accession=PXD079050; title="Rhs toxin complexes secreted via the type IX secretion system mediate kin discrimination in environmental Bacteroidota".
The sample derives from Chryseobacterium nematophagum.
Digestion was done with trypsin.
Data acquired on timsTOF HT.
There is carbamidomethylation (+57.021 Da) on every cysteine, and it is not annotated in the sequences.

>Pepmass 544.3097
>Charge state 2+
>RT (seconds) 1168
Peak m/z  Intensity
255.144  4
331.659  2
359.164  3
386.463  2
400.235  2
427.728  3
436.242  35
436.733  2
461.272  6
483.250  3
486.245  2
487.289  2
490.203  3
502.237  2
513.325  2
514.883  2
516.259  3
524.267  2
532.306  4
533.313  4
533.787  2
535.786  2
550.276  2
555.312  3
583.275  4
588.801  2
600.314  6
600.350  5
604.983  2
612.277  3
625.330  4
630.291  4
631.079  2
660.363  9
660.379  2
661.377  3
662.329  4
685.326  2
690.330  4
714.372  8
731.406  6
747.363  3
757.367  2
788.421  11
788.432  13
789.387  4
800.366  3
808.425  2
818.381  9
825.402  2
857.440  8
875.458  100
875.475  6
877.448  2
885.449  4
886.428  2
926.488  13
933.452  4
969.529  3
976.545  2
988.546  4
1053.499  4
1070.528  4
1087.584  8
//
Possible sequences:
  VISGAQAQSVK: high
Modifications: none
Chemical formula: C46H82N14O16
Precursor error: +1.4 ppm
Matched intensity: 42%
Cleavages seen: 7 of 10
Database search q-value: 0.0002
Observed mass: 1086.605 Da
Explained peaks: 875.458: y9; 788.421: y8; 660.363: y6; 714.372: y7-17; 857.440: y9-18; 731.406: y7; 461.272: y4; 532.306: y5; 988.546: y10; 825.402: b9-17; 535.786: p-17^2